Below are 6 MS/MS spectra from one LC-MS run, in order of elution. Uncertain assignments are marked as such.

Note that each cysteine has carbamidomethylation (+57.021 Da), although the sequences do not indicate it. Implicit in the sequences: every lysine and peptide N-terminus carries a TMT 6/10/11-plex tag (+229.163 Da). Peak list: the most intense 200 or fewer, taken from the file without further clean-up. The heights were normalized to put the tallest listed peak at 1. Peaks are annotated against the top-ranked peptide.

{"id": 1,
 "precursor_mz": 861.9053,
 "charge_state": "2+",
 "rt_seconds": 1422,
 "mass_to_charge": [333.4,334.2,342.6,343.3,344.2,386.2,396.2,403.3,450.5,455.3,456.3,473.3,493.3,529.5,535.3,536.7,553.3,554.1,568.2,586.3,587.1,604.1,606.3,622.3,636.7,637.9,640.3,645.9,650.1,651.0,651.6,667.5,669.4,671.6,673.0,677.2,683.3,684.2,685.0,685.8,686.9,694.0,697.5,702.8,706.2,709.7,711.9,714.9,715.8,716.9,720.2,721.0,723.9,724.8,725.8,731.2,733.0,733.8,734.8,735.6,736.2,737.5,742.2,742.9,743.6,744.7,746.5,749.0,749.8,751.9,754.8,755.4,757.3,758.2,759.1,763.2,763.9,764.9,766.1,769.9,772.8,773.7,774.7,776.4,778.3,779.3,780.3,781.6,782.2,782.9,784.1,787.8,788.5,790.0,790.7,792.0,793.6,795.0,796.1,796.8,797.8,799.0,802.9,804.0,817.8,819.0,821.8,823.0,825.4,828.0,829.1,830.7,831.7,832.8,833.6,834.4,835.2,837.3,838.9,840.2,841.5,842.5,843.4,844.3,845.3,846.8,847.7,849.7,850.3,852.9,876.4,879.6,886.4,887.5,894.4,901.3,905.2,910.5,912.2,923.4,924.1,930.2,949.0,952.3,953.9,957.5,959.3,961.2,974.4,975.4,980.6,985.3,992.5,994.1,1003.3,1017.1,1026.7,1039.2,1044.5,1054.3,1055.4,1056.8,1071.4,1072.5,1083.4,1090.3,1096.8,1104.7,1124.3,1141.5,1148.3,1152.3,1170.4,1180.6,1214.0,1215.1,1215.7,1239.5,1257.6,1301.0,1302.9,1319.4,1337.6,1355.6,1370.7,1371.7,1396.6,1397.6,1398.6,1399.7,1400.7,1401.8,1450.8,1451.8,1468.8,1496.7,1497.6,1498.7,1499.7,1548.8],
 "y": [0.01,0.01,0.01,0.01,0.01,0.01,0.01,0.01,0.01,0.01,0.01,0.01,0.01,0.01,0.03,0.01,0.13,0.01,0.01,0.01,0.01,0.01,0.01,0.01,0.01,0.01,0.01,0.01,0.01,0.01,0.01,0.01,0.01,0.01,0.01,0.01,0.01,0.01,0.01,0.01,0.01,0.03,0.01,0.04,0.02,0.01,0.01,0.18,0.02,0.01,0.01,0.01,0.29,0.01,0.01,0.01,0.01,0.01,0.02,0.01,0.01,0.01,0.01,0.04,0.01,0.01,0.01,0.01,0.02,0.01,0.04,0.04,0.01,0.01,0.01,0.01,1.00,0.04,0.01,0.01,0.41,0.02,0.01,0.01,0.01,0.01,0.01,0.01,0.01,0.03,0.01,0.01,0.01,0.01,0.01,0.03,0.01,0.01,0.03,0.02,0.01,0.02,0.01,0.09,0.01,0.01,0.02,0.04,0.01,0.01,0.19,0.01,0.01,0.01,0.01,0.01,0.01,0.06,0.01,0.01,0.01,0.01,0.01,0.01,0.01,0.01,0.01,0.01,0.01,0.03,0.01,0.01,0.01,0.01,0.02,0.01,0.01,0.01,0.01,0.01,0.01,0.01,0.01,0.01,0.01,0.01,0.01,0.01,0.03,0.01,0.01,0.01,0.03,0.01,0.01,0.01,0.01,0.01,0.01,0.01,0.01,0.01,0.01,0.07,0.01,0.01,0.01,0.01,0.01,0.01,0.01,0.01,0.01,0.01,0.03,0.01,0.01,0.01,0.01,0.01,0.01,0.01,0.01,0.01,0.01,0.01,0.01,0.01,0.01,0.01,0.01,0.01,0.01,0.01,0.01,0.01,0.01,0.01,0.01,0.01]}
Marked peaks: no ion series assigned
Candidate: unassigned

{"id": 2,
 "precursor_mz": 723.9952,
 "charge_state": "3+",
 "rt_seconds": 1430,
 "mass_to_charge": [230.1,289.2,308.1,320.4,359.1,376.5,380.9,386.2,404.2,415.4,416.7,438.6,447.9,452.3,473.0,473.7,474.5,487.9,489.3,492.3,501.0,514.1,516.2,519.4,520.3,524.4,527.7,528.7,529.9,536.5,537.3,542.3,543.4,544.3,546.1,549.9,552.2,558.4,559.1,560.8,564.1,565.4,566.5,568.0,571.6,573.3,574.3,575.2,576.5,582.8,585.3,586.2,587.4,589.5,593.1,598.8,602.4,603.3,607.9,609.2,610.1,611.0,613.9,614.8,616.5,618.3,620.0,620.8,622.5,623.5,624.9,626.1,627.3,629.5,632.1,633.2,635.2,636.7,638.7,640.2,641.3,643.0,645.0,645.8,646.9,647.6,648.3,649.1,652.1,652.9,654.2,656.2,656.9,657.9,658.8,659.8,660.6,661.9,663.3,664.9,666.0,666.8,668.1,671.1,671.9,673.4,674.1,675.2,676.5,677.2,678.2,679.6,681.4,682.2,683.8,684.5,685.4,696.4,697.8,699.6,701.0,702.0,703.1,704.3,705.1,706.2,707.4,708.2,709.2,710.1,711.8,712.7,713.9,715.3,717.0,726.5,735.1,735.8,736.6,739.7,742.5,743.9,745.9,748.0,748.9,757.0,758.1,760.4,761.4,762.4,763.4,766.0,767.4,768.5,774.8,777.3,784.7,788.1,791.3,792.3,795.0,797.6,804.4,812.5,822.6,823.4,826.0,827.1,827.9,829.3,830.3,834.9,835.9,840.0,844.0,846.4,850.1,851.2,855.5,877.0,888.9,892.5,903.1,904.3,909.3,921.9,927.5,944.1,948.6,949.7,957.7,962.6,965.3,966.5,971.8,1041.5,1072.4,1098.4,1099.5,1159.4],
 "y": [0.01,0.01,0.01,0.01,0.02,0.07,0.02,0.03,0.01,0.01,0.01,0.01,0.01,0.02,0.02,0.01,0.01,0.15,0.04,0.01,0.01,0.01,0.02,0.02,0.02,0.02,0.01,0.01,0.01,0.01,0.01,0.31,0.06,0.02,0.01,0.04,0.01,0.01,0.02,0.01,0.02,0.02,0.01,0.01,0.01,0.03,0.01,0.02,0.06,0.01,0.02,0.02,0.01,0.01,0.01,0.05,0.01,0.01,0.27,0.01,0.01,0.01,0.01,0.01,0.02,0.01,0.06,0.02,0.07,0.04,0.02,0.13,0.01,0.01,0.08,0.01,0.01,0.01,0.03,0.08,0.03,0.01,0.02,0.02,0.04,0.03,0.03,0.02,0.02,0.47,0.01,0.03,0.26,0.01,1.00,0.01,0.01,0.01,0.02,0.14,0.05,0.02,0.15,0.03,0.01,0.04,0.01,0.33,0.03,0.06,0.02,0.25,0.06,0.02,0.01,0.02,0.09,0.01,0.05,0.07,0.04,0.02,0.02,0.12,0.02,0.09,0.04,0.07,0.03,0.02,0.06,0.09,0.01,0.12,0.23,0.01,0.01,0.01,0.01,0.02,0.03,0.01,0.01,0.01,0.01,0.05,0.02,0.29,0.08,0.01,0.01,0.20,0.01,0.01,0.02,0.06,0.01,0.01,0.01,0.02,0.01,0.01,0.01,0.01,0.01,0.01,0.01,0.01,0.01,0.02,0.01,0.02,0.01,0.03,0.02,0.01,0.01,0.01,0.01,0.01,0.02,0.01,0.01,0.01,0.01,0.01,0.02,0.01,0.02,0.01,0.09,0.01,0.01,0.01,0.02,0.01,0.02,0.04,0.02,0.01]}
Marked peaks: 489.3 is y2 +LK | 663.3 is y4 +SS | 760.4 is y5 +P | 1098.4 is y8 +GNS[Phospho] | 549.9 is y8 2+ | 585.3 is y9 2+ +A | 766.0 is y12 2+ +PPS[Phospho] | 386.2 is b1 +R | 640.2 is b3 +SS[Phospho] | 565.4 is b8 2+ | 706.2 is b10 2+ +NS[Phospho] | 829.3 is y6-H3PO4 | 542.3 is b3-H3PO4 | 452.3 is b6-H3PO4 2+ | 487.9 is b7-H3PO4 2+ | 516.2 is b8-H3PO4 2+ | 573.3 is b9-H3PO4 2+ | 656.9 is b10-H3PO4 2+ | 717.0 is y12-H3PO4 2+ or y11 2+ | 543.4 is b3-H3PO4 isotope | 641.3 is b3 isotope | 761.4 is y5 isotope | 1099.5 is y8 isotope
Candidate: RSS[Phospho]PPS[Phospho]AGNS[Phospho]PSSLK, leaning; alternatively RS[Phospho]SPPS[Phospho]AGNS[Phospho]PSSLK, doubtful; alternatively RS[Phospho]S[Phospho]PPSAGNS[Phospho]PSSLK, doubtful
Positional isomers that this scan does not fully resolve.

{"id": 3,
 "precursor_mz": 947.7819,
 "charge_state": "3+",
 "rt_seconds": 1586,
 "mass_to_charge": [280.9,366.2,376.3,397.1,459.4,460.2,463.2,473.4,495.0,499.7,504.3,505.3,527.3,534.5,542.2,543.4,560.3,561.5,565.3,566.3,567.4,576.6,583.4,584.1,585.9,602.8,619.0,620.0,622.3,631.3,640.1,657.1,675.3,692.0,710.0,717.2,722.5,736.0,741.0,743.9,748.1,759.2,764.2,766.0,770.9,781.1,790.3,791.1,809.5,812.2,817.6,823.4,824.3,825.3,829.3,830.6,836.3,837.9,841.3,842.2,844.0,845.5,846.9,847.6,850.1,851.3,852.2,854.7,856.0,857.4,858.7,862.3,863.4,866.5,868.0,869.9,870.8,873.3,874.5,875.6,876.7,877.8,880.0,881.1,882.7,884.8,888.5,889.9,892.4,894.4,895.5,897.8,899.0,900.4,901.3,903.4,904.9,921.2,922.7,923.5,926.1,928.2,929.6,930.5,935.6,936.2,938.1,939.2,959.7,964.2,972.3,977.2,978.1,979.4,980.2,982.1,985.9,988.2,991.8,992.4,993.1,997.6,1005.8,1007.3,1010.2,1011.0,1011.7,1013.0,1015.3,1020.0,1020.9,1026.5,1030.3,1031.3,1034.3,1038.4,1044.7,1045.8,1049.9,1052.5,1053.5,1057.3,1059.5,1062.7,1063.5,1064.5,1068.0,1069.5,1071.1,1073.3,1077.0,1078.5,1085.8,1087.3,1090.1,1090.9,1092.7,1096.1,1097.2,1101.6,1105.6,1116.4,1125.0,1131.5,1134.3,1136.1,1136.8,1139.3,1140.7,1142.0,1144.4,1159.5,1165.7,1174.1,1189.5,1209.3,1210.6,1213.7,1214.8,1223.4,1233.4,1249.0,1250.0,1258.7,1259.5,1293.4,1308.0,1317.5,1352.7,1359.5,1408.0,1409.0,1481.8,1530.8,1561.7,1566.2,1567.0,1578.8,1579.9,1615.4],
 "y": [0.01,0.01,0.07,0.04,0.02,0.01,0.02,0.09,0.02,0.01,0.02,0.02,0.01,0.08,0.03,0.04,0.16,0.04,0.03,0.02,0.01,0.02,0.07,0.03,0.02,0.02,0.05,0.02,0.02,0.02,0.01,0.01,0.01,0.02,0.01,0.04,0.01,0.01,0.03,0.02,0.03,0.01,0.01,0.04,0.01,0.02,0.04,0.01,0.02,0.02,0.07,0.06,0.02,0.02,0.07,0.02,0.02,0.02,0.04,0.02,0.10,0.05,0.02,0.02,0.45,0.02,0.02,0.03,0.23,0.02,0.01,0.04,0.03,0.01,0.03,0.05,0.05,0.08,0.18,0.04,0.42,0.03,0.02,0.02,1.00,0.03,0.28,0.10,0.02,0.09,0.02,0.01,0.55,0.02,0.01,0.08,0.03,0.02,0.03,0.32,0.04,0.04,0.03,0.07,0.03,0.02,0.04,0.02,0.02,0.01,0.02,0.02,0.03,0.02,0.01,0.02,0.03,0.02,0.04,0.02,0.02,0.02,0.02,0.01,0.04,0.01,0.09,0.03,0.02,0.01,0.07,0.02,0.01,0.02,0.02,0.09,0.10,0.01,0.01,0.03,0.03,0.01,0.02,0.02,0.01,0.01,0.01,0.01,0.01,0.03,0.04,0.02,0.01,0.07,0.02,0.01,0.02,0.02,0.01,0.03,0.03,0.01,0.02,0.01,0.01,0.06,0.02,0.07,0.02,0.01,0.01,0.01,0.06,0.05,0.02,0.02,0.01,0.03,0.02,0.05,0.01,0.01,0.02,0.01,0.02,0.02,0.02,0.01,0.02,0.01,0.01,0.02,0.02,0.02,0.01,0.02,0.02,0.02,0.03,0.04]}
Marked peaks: 376.3 is y1 +K | 473.4 is y2 +P | 1165.7 is y6 | 766.0 is y9 2+ +PST[Phospho] | 1026.5 is y13 2+ | 397.1 is b1 +S[Phospho] | 565.3 is b3 +PA | 1101.6 is b16 2+ | 1213.7 is b10-H3PO4 | 1578.8 is b13-H3PO4 | 1052.5 is b16-H3PO4 2+ | 1136.1 is b17-H3PO4 2+ | 1214.8 is b10-H3PO4 isotope
Candidate: S[Phospho]PAPGAPTRS[Phospho]PST[Phospho]PAKS[Phospho]PK, leaning; alternatively S[Phospho]PAPGAPTRS[Phospho]PS[Phospho]TPAKS[Phospho]PK, doubtful; alternatively S[Phospho]PAPGAPT[Phospho]RSPST[Phospho]PAKS[Phospho]PK, doubtful
Positional isomers that this scan does not fully resolve.

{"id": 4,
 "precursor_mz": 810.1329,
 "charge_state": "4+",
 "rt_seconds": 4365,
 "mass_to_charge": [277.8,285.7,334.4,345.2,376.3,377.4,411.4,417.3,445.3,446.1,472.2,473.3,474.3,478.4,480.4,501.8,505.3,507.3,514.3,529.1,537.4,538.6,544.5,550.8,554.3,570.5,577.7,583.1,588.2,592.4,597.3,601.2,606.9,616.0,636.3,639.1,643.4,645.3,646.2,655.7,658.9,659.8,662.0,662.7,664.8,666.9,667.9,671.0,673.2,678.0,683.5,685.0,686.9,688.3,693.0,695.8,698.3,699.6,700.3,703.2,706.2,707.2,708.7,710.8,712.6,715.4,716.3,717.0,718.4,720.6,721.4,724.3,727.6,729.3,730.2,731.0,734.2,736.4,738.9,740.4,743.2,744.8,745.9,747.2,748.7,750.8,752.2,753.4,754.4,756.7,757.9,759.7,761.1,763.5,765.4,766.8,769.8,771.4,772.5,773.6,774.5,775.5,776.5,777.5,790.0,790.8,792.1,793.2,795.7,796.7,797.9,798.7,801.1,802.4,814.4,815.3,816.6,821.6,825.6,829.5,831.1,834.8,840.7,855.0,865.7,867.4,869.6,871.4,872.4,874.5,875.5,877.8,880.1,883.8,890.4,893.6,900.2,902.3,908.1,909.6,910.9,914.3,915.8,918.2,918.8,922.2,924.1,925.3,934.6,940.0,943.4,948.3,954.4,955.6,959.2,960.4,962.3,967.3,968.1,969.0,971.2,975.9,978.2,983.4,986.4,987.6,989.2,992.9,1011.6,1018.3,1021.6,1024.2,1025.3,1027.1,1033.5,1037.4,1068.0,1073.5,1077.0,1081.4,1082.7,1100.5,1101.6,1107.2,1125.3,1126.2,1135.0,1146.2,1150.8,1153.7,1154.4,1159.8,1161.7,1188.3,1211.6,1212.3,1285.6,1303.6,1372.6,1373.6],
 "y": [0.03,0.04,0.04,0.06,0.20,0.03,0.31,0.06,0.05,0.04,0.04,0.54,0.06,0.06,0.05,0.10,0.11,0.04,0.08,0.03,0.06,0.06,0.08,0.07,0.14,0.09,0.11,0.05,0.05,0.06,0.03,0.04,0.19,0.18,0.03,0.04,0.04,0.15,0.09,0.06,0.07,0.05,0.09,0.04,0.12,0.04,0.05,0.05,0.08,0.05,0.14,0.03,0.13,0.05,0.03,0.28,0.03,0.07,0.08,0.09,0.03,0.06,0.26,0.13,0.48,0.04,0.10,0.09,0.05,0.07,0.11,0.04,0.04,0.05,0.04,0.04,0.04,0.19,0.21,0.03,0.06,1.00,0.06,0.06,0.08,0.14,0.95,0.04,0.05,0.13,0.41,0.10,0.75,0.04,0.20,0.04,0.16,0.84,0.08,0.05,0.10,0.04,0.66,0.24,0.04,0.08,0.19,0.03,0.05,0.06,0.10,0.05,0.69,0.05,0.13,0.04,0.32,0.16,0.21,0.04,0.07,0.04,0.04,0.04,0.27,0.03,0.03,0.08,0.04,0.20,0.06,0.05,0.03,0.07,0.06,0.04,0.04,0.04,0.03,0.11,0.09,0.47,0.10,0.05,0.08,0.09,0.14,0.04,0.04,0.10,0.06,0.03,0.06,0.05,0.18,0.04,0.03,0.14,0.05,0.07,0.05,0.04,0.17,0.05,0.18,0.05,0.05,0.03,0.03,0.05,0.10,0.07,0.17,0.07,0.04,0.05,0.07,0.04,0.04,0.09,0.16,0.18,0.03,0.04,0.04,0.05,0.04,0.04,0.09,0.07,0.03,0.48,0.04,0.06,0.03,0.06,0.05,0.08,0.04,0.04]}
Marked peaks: 417.3 is y3 +LER | 554.3 is y4 +H | 821.6 is y7 +PGI | 411.4 is y7 2+ | 717.0 is y10 2+ +KSS[Phospho] | 774.5 is y11 2+ +D | 874.5 is y13 2+ +EA | 924.1 is y14 2+ +V | 1025.3 is y16 2+ +DS | 1082.7 is y17 2+ +D | 345.2 is b1 +D | 473.3 is b2 +Q | 814.4 is b5 +PPF | 871.4 is b6 +G | 986.4 is b7 +D | 1303.6 is b10 +SDD | 1081.4 is b16 2+ | 890.4 is y8-H3PO4 | 761.1 is y12-H3PO4 2+ | 825.6 is y13-H3PO4 2+ | 736.4 is b12-H2O 2+ | 1159.8 is b18-H3PO4 2+ | 801.1 is b13-H2O 2+ or y12-H2O 2+ | 474.3 is b2 isotope | 815.3 is b5 isotope | 872.4 is b6 isotope | 987.6 is b7 isotope
Candidate: DQPPFGDSDDSVEADKSS[Phospho]PGIHLER at M+1, leaning; alternatively DQPPFGDSDDSVEADKS[Phospho]SPGIHLER at M+1, doubtful
Positional isomers that this scan does not fully resolve.

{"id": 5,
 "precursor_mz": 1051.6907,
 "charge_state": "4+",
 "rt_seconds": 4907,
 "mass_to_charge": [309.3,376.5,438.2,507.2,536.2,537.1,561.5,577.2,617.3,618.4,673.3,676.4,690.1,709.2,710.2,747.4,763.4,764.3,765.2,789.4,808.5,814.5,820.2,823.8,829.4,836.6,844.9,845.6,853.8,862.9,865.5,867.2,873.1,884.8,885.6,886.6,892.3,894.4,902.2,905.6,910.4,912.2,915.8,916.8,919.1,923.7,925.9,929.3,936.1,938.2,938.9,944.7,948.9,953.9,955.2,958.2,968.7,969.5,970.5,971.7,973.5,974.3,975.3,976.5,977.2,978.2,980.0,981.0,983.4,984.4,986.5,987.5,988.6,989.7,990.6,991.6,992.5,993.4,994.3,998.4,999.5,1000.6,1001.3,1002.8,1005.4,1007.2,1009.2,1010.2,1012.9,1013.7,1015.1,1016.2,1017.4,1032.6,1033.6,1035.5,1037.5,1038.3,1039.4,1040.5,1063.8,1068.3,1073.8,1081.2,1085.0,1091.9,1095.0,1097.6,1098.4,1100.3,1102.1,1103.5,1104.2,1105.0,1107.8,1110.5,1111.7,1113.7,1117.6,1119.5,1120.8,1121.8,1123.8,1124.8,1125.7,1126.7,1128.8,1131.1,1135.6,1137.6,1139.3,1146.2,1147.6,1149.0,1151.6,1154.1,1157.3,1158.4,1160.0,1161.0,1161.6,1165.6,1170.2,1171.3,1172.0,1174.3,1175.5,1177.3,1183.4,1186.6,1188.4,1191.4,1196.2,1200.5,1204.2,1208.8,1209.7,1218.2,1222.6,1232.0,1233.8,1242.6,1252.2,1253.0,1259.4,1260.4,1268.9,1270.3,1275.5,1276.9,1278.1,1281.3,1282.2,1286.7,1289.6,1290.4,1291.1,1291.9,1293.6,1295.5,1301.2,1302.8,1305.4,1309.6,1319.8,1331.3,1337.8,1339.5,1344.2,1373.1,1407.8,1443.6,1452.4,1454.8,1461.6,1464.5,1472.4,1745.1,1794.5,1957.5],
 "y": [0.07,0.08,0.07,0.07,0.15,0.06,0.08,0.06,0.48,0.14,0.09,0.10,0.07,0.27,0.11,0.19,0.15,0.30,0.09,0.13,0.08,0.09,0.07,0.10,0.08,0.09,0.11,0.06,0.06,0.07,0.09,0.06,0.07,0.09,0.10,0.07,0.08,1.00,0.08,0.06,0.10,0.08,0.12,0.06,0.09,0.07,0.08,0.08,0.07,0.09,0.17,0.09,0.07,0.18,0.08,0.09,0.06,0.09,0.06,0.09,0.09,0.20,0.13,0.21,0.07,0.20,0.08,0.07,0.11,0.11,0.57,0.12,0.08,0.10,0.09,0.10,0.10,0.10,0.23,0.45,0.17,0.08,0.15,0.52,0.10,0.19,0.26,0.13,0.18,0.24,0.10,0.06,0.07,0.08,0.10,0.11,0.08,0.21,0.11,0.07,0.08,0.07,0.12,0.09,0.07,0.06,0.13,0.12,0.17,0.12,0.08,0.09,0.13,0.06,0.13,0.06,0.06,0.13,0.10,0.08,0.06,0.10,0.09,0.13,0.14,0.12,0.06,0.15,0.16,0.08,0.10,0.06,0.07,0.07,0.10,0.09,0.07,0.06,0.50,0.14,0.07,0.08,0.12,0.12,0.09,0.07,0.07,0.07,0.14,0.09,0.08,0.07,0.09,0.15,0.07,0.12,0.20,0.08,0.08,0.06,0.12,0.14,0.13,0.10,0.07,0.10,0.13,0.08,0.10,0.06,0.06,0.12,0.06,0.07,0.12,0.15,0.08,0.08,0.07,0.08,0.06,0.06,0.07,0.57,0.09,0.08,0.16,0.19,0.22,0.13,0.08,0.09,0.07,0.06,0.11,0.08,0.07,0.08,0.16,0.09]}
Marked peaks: 376.5 is y1 +K | 617.3 is y4 +PGS | 789.4 is y6 +GD | 1161.6 is y9 +DQE | 894.4 is y14 2+ | 986.5 is y16 2+ +GQ | 561.5 is b3 +SML | 676.4 is b4 +D | 747.4 is b5 +A | 1103.5 is b9 | 1289.6 is b10 +W | 998.4 is b8-H2O | 973.5 is b17-H3PO4 2+ | 1160.0 is b21-H3PO4 2+ | 1290.4 is b23-H3PO4 2+ | 1208.8 is b22-H3PO4 2+ or b21 2+ | 618.4 is y4 isotope | 999.5 is b8-H2O isotope
Candidate: SMLDAGPDSWGS[Phospho]DAEQSTSGQPYPTS[Phospho]DQEGDPGSK at M+1, doubtful; alternatively SMLDAGPDSWGSDAEQS[Phospho]TSGQPYPTS[Phospho]DQEGDPGSK at M+1, doubtful; alternatively SMLDAGPDSWGSDAEQSTS[Phospho]GQPYPTS[Phospho]DQEGDPGSK at M+1, doubtful; alternatively SMLDAGPDSWGS[Phospho]DAEQSTSGQPYPT[Phospho]SDQEGDPGSK at M+1, doubtful
Positional isomers that this scan does not fully resolve.

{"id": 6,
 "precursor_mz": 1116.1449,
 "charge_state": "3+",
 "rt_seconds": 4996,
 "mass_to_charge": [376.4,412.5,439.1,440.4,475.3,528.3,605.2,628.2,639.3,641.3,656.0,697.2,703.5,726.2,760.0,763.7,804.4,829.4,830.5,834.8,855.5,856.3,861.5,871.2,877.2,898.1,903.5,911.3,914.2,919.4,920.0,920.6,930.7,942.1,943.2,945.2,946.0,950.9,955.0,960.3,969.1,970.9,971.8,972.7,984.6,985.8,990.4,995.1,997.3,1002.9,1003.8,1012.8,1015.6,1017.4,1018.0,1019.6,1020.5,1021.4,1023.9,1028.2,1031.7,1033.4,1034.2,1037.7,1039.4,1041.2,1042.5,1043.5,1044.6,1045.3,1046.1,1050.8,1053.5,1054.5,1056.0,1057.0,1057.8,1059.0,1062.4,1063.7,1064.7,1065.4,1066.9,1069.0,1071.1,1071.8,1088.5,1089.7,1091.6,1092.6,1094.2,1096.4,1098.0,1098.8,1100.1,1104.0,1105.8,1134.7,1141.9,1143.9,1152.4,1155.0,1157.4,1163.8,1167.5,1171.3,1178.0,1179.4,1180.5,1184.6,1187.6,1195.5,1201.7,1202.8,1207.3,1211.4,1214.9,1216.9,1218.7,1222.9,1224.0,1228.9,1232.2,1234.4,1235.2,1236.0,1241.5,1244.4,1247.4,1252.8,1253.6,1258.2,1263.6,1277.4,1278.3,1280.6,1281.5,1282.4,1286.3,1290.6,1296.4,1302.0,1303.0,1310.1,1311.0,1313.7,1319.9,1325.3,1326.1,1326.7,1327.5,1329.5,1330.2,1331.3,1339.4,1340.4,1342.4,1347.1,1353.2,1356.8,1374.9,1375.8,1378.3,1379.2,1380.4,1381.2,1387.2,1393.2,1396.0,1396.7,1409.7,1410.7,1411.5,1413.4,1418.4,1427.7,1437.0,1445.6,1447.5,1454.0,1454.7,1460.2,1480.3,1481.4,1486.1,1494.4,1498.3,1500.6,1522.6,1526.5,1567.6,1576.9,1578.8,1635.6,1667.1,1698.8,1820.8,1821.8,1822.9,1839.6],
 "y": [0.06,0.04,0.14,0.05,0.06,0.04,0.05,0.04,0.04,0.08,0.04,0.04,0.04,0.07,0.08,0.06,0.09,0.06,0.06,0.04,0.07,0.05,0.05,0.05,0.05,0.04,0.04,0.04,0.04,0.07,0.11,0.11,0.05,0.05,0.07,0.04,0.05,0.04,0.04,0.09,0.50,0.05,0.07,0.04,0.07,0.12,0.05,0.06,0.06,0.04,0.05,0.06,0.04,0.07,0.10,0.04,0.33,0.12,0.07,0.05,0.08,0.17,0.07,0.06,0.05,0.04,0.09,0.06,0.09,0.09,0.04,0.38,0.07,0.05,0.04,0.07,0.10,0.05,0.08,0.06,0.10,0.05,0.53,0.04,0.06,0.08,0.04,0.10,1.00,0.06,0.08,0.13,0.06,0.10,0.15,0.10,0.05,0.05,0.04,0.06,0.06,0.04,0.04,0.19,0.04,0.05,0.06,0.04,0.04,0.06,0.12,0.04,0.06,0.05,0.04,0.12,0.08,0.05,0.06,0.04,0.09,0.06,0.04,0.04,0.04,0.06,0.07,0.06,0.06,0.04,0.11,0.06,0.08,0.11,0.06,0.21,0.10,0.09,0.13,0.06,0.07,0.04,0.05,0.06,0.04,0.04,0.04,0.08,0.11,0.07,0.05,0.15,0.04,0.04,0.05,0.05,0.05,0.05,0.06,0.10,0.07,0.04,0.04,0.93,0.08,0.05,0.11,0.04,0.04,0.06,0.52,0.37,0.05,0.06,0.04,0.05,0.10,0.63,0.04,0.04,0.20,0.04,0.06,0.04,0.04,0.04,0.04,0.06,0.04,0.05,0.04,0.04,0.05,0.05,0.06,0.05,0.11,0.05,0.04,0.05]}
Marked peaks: 439.1 is y3 +S[Phospho]PR | 639.3 is y5 +TV | 726.2 is y6 +S | 1339.4 is y11 | 1839.6 is y16 | 920.6 is y16 2+ | 969.1 is y17 2+ +P | 1033.4 is y18 2+ +E | 1163.8 is y20 2+ +PY | 528.3 is b3 +GIQ | 641.3 is b4 +L | 804.4 is b5 +Y | 1020.5 is b7 +DT | 1280.6 is b9 +PY | 1820.8 is b14 | 1241.5 is y11-H3PO4 | 1340.4 is y12-H3PO4 | 1096.4 is b18-H3PO4 2+ | 1089.7 is a8 | 1409.7 is y24 2+ or b10 | 1021.4 is b7 isotope | 1281.5 is b9 isotope | 1821.8 is b14 isotope
Candidate: GIQLYDTPYEPEGQSVDS[Phospho]DSESTVS[Phospho]PR at M+1, tentative; alternatively GIQLYDTPYEPEGQS[Phospho]VDSDSESTVS[Phospho]PR at M+1, doubtful; alternatively GIQLYDTPYEPEGQSVDSDS[Phospho]ESTVS[Phospho]PR at M+1, doubtful
Positional isomers that this scan does not fully resolve.

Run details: The biological source of the sample is Homo sapiens. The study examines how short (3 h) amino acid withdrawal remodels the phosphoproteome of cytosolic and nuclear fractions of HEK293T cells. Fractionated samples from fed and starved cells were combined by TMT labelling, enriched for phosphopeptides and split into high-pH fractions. Nuclear/cytosolic fractionation; LysC/trypsin digestion, TMT labelling and pooling, Fe-NTA phosphopeptide enrichment, high-pH reversed-phase fractionation (6 fractions); nanoLC on Accucore150 C18, Orbitrap Fusion Lumos, SPS-MS3 TMT. Digestion was done with trypsin. Fragmentation was carried out by CID, with Orbitrap Fusion Lumos as the instrument. Fragment m/z values are accurate only to about 0.5.